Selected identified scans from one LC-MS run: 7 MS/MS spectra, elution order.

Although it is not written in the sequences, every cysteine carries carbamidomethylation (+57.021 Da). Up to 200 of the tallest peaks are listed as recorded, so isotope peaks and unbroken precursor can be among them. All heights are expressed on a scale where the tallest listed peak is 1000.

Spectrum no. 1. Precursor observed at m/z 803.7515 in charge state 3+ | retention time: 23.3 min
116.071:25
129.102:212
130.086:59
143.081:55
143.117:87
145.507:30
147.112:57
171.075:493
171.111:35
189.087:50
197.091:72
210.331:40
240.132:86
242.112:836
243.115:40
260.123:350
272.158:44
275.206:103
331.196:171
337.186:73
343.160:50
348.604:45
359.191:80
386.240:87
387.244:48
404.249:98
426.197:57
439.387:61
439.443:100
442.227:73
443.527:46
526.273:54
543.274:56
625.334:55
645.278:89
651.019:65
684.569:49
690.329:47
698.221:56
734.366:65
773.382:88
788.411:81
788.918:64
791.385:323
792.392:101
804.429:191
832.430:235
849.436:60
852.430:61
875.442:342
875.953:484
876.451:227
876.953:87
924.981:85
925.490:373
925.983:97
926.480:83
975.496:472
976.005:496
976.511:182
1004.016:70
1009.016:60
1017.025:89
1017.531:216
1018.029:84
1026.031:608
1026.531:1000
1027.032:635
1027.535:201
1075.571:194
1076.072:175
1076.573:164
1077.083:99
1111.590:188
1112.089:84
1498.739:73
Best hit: STAVTTVSSGTKEQIKGGTGDEKK (very high)
PTMs: none
Formula: C99H173N29O40
Protein: Aminoacyl tRNA synthase complex-interacting multifunctional protein 1 (AIMP1, Q12904)
Precursor neutral mass: 2408.233 Da
Residues whose order the peaks leave open: S1-T2, G10-K16, G18-D21
Fragment annotation: 147.112 = y1, 275.206 = y2, 404.249 = y3, 734.366 = y7, 791.385 = y8, 788.411 = y15(2+), 875.442 = y17(2+), 924.981 = y18(2+), 975.496 = y19(2+), 1026.031 = y20(2+), 1075.571 = y21(2+), 189.087 = b2, 260.123 = b3, 359.191 = b4, 129.102 = y1-H2O, 130.086 = y1-NH3, 386.240 = y3-H2O, 773.382 = y8-H2O, 1017.025 = y20-H2O(2+), 171.075 = b2-H2O, 242.112 = b3-H2O, 442.227 = b5-H2O, 543.274 = b6-H2O, 331.196 = a4, 143.117 = int AV-CO, 171.111 = int AV, 272.158 = int TAV, 243.115 = b3-H2O+i, 387.244 = y3-H2O+i, 788.918 = y15(2+)+i, 792.392 = y8+i, 976.005 = y19(2+)+i, 976.511 = y19(2+)+2i, 1026.531 = y20(2+)+i, 1027.032 = y20(2+)+2i, 1027.535 = y20(2+)+3i, 1076.072 = y21(2+)+i, 1076.573 = y21(2+)+2i, 1077.083 = y21(2+)+3i

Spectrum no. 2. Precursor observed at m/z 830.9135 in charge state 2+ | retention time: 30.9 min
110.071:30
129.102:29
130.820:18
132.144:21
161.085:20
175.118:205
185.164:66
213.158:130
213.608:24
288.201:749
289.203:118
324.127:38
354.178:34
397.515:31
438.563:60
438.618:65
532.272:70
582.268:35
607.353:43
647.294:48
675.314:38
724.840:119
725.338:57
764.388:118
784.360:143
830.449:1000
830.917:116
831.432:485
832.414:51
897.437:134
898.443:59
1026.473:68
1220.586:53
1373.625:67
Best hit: IVVEGHELHDEDIR (very high)
PTMs: none
Formula: C71H113N21O25
Protein: Isoleucine--tRNA ligase, cytoplasmic (IARS1, P41252)
Precursor neutral mass: 1659.812 Da
Residues whose order the peaks leave open: I1-V2, E4-G5, E11-D12
Fragment annotation: 175.118 = y1, 288.201 = y2, 532.272 = y4, 647.294 = y5, 784.360 = y6, 897.437 = y7, 1026.473 = y8, 582.268 = y9(2+), 675.314 = y11(2+), 724.840 = y12(2+), 213.158 = b2, 764.388 = b7, 1373.625 = b12, 185.164 = a2, 830.917 = prec(2+), 324.127 = int EGH, 110.071 = imm H, 289.203 = y2+i, 725.338 = y12(2+)+i, 898.443 = y7+i

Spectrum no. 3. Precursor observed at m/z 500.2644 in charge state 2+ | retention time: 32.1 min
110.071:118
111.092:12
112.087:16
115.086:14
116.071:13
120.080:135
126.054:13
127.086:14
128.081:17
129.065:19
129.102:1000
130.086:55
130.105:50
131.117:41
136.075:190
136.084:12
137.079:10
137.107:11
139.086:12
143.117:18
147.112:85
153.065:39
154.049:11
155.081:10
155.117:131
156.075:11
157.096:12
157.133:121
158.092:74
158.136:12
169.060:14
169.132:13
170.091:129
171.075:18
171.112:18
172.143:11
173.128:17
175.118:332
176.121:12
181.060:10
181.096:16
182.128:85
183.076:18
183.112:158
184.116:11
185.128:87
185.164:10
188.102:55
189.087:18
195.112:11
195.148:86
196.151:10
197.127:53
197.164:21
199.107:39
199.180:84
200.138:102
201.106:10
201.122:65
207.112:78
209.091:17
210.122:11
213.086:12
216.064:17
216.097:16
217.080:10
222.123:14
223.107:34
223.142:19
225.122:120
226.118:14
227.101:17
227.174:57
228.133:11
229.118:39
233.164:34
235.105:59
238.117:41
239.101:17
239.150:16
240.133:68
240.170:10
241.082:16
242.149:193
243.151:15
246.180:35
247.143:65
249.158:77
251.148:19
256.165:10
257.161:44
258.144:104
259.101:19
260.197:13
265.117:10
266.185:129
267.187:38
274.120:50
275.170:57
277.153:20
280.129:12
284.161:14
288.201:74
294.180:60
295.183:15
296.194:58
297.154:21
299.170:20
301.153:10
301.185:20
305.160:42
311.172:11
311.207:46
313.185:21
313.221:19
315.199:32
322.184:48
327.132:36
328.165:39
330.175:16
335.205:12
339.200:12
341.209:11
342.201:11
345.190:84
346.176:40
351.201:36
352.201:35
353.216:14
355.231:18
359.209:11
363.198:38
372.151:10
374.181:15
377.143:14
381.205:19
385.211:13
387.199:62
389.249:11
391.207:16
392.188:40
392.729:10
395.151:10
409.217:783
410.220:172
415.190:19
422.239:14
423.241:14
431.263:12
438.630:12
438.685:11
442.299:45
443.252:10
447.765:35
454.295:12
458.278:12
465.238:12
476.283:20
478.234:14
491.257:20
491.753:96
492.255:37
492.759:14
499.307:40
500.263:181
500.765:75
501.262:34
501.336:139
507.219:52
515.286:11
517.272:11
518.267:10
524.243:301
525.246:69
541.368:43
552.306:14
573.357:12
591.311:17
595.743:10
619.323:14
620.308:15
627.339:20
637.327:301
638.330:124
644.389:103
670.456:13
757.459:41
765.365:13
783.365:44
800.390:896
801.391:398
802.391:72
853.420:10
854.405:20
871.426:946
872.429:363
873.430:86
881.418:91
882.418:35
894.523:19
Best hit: KAYIDSFR (very high)
PTMs: none
Formula: C46H70N12O13
Protein: Aspartate--tRNA ligase, cytoplasmic (DARS1, P14868)
Precursor neutral mass: 998.514 Da
Residues whose order the peaks leave open: none
Fragment annotation: 175.118 = y1, 322.184 = y2, 409.217 = y3, 524.243 = y4, 637.327 = y5, 800.390 = y6, 871.426 = y7, 200.138 = b2, 363.198 = b3, 476.283 = b4, 591.311 = b5, 158.092 = y1-NH3, 305.160 = y2-NH3, 391.207 = y3-H2O, 392.188 = y3-NH3, 507.219 = y4-NH3, 783.365 = y6-NH3, 853.420 = y7-H2O, 854.405 = y7-NH3, 182.128 = b2-H2O, 183.112 = b2-NH3, 345.190 = b3-H2O, 346.176 = b3-NH3, 458.278 = b4-H2O, 172.143 = a2, 335.205 = a3, 491.257 = prec-H2O(2+), 491.753 = prec-NH3(2+), 500.263 = prec(2+), 201.122 = int ID-CO, 207.112 = int AY-CO, 229.118 = int ID, 235.105 = int AY, 249.158 = int YI-CO, 277.153 = int YI, 112.087 = imm R-NH3, 120.080 = imm F, 136.075 = imm Y, 137.079 = imm Y+i, 176.121 = y1+i, 184.116 = b2-NH3+i, 410.220 = y3+i, 492.255 = prec-NH3(2+)+i, 492.759 = prec-NH3(2+)+2i, 500.765 = prec(2+)+i, 501.262 = prec(2+)+2i, 525.246 = y4+i, 638.330 = y5+i, 801.391 = y6+i, 802.391 = y6+2i, 872.429 = y7+i, 873.430 = y7+2i

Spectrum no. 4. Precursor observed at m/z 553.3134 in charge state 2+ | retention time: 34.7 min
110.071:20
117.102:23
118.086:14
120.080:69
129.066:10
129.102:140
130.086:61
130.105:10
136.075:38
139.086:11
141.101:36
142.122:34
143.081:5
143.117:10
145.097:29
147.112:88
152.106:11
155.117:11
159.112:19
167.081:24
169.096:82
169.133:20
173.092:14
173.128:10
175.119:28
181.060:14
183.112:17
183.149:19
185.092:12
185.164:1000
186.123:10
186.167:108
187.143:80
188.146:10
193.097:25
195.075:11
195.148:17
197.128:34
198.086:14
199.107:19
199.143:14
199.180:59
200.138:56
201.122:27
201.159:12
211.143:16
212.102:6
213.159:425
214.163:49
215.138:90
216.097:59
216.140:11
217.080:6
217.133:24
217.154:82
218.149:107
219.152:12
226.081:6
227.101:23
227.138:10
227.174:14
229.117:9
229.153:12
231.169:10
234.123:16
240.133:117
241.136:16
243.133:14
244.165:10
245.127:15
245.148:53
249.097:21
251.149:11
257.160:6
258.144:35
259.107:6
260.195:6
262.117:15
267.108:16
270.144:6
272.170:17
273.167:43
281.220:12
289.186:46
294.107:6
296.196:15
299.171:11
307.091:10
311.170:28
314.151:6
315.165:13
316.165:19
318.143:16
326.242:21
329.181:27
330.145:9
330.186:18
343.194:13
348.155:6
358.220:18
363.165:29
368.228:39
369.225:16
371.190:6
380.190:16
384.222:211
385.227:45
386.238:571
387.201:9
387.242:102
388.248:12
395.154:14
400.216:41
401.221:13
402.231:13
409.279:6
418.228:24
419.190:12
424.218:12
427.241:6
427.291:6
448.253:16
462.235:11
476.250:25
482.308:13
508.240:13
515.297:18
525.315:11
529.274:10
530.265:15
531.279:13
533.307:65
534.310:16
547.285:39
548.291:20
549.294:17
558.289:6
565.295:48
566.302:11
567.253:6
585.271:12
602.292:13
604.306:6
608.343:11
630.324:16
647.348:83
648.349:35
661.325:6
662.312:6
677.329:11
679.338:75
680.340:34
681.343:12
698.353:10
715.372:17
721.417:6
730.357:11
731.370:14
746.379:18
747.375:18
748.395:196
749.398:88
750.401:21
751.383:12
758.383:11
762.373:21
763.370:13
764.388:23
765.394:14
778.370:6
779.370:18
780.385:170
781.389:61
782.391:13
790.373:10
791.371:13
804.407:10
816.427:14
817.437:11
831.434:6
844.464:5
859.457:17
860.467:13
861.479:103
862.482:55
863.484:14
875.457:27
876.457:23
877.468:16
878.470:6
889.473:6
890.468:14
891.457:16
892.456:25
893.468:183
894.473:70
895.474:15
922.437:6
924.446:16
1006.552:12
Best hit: VLLTFNEAAK (high)
PTMs: none
Formula: C51H84N12O15
Precursor neutral mass: 1104.612 Da
Residues whose order the peaks leave open: F5-N6
Fragment annotation: 147.112 = y1, 218.149 = y2, 289.186 = y3, 418.228 = y4, 679.338 = y6, 780.385 = y7, 893.468 = y8, 1006.552 = y9, 213.159 = b2, 326.242 = b3, 427.291 = b4, 129.102 = y1-H2O, 130.086 = y1-NH3, 200.138 = y2-H2O, 201.122 = y2-NH3, 400.216 = y4-H2O, 661.325 = y6-H2O, 662.312 = y6-NH3, 762.373 = y7-H2O, 875.457 = y8-H2O, 195.148 = b2-H2O, 409.279 = b4-H2O, 185.164 = a2, 143.081 = int AA, 187.143 = int LT-CO, 197.128 = int LT-H2O, 199.180 = int LL-CO, 215.138 = int LT, 227.174 = int LL, 234.123 = int FN-CO, 262.117 = int FN, 363.165 = int TFN, 476.250 = int LTFN, 120.080 = imm F, 130.105 = y1-H2O+i, 186.167 = a2+i, 188.146 = int LT-CO+i, 214.163 = b2+i, 216.140 = int LT+i, 219.152 = y2+i, 401.221 = y4-H2O+i, 680.340 = y6+i, 681.343 = y6+2i, 763.370 = y7-H2O+i, 781.389 = y7+i, 782.391 = y7+2i, 876.457 = y8-H2O+i, 877.468 = y8-H2O+2i, 878.470 = y8-H2O+3i, 894.473 = y8+i, 895.474 = y8+2i

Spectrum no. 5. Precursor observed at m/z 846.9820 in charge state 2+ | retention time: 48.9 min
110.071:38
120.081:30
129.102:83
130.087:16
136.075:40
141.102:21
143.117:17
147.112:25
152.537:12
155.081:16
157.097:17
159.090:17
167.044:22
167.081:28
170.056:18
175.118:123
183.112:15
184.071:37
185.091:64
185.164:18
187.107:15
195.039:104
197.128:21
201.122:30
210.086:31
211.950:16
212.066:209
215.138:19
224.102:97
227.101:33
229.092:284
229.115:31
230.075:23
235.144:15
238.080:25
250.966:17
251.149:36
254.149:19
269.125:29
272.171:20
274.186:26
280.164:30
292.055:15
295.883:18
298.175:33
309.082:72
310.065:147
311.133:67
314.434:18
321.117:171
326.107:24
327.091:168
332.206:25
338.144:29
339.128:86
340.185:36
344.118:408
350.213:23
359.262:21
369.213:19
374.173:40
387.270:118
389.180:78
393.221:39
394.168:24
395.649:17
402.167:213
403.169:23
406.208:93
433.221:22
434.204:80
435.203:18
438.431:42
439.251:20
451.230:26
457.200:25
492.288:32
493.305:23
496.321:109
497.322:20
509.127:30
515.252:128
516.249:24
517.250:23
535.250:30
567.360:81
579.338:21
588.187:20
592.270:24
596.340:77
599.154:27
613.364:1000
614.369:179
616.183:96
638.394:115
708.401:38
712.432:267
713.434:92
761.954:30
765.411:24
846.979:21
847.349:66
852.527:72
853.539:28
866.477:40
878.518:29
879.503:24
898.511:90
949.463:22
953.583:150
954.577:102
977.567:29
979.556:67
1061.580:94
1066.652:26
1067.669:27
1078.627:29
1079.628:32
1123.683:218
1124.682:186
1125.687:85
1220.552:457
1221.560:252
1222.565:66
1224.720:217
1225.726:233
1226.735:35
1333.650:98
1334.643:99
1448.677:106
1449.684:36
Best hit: NGPSLTGLTTIAAHLVK (very high)
PTMs: none
Formula: C75H129N21O23
Protein: Eukaryotic translation elongation factor 1 epsilon-1 (EEF1E1, O43324)
Precursor neutral mass: 1691.949 Da
Residues whose order the peaks leave open: N1-P3, S4-L5, T10-I11, L15-V16
Fragment annotation: 147.112 = y1, 359.262 = y3, 496.321 = y4, 567.360 = y5, 638.394 = y6, 852.527 = y8, 953.583 = y9, 1066.652 = y10, 1123.683 = y11, 1224.720 = y12, 269.125 = b3, 129.102 = y1-H2O, 130.087 = y1-NH3, 338.144 = b4-H2O, 339.128 = b4-NH3, 451.230 = b5-H2O, 765.411 = b16-NH3(2+), 846.979 = prec(2+), 110.071 = imm H, 497.322 = y4+i, 1124.682 = y11+i, 1125.687 = y11+2i, 1225.726 = y12+i, 1226.735 = y12+2i

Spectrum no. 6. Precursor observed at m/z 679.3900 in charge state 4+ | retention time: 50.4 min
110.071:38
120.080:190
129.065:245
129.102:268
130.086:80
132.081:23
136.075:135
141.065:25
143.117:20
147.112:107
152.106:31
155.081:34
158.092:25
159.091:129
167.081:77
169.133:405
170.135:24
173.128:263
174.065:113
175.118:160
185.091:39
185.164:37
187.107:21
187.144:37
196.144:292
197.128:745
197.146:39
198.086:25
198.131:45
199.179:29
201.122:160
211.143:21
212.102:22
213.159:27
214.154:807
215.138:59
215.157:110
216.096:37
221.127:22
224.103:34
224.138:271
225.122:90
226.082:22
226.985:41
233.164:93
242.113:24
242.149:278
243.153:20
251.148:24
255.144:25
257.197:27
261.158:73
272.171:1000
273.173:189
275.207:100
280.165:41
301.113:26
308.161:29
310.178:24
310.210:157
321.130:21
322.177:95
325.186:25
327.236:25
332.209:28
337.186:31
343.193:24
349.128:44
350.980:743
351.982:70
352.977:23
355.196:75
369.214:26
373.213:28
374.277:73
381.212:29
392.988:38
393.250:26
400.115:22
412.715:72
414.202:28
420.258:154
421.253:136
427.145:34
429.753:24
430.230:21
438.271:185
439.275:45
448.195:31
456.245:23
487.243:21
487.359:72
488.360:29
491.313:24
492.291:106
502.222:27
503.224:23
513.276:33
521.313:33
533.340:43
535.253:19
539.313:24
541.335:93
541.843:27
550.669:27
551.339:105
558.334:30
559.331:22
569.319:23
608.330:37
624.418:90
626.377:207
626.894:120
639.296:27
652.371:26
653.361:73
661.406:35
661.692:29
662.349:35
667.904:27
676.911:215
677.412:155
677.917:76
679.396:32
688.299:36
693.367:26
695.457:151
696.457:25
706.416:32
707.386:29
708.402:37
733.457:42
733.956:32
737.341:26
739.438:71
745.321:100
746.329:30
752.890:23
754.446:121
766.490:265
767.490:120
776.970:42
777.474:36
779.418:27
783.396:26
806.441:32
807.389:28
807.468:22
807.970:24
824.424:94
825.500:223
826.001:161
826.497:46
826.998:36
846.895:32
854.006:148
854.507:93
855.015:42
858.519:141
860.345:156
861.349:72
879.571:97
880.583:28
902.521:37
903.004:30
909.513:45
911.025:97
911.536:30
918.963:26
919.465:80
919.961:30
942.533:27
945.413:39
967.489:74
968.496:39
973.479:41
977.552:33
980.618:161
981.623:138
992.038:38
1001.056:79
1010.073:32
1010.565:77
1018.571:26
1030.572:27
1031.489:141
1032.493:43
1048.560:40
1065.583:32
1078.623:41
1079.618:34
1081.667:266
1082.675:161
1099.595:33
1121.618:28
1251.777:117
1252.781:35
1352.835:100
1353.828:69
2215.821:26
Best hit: QIPVLQTNNGPSLTGLTTIAAHLVKQ (high)
PTMs: none
Formula: C120H204N34O37
Protein: Eukaryotic translation elongation factor 1 epsilon-1 (EEF1E1, O43324)
Precursor neutral mass: 2713.531 Da
Residues whose order the peaks leave open: Q1-I2, P3-V4, L5-Q6, T7-N8, G15-L16, T18-Q26
Fragment annotation: 980.618 = y9, 1081.667 = y10, 541.335 = y10(2+), 1251.777 = y12, 626.377 = y12(2+), 676.911 = y13(2+), 733.457 = y14(2+), 776.970 = y15(2+), 825.500 = y16(2+), 550.669 = y16(3+), 854.006 = y17(2+), 911.025 = y18(2+), 1018.571 = y20(2+), 242.149 = b2, 438.271 = b4, 1065.583 = b10, 667.904 = y13-H2O(2+), 902.521 = y18-NH3(2+), 1010.073 = y20-NH3(2+), 224.138 = b2-H2O, 225.122 = b2-NH3, 322.177 = b3-NH3, 420.258 = b4-H2O, 421.253 = b4-NH3, 533.340 = b5-H2O, 661.406 = b6-H2O, 1048.560 = b10-NH3, 214.154 = a2, 679.396 = prec(4+), 373.213 = int TGLT, 110.071 = imm H, 215.157 = a2+i, 243.153 = b2+i, 439.275 = b4+i, 677.412 = y13(2+)+i, 677.917 = y13(2+)+2i, 733.956 = y14(2+)+i, 777.474 = y15(2+)+i, 826.001 = y16(2+)+i, 826.497 = y16(2+)+2i, 826.998 = y16(2+)+3i, 854.507 = y17(2+)+i, 855.015 = y17(2+)+2i, 981.623 = y9+i, 1082.675 = y10+i, 1252.781 = y12+i

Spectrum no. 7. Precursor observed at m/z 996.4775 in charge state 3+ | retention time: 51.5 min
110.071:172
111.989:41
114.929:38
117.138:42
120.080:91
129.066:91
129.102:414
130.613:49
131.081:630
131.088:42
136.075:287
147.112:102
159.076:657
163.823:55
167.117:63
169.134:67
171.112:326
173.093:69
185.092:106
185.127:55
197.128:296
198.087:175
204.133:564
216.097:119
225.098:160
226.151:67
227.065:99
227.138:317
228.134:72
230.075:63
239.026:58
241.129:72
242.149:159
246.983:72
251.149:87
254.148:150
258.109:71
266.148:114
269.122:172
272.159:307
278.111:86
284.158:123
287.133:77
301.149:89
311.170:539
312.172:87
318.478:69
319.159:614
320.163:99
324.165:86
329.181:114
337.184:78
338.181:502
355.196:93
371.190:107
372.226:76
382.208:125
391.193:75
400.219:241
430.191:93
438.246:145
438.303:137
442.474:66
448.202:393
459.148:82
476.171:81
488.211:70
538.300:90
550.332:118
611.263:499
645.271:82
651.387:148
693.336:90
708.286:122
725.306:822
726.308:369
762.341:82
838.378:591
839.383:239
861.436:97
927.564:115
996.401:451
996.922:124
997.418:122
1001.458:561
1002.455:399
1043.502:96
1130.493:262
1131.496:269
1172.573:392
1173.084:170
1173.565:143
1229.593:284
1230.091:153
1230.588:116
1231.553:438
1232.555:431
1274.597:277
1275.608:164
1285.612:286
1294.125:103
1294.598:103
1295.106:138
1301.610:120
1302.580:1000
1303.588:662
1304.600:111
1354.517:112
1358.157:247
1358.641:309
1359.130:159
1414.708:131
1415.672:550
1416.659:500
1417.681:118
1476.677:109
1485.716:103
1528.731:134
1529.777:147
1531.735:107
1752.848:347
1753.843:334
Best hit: SALGAEDNYTLVSHLIATEYLNYEDGK selected as M+1 (high)
PTMs: none
Formula: C132H200N32O47
Protein: Methionine--tRNA ligase, cytoplasmic (MARS1, P56192)
Precursor neutral mass: 2986.411 Da (M+1 peak)
Residues whose order the peaks leave open: S1-A2, D7-V12, S13-H14
Fragment annotation: 147.112 = y1, 204.133 = y2, 319.159 = y3, 448.202 = y4, 611.263 = y5, 725.306 = y6, 838.378 = y7, 1001.458 = y8, 1130.493 = y9, 1231.553 = y10, 1302.580 = y11, 1415.672 = y12, 1528.731 = y13, 1752.848 = y15, 1229.593 = y21(2+), 1294.125 = y22(2+), 1358.157 = y24(2+), 1414.708 = y25(2+), 159.076 = b2, 272.159 = b3, 329.181 = b4, 400.219 = b5, 129.102 = y1-H2O, 301.149 = y3-H2O, 430.191 = y4-H2O, 708.286 = y6-NH3, 1285.612 = y22-NH3(2+), 254.148 = b3-H2O, 311.170 = b4-H2O, 382.208 = b5-H2O, 131.081 = a2, 372.226 = a5, 129.066 = int GA, 171.112 = int LG, 173.093 = int AT, 185.127 = int AL, 225.098 = int SH, 228.134 = int LN, 230.075 = int DN, 242.149 = int ALG, 251.149 = int HL, 258.109 = int GAE, 278.111 = int NY, 324.165 = int VSH, 338.181 = int SHL, 371.190 = int LGAE, 391.193 = int YLN, 110.071 = imm H, 136.075 = imm Y, 312.172 = b4-H2O+i, 320.163 = y3+i, 726.308 = y6+i, 839.383 = y7+i, 1002.455 = y8+i, 1131.496 = y9+i, 1230.091 = y21(2+)+i, 1230.588 = y21(2+)+2i, 1232.555 = y10+i, 1303.588 = y11+i, 1304.600 = y11+2i, 1753.843 = y15+i

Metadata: Source organism: Homo sapiens. The data were collected using HCD fragmentation.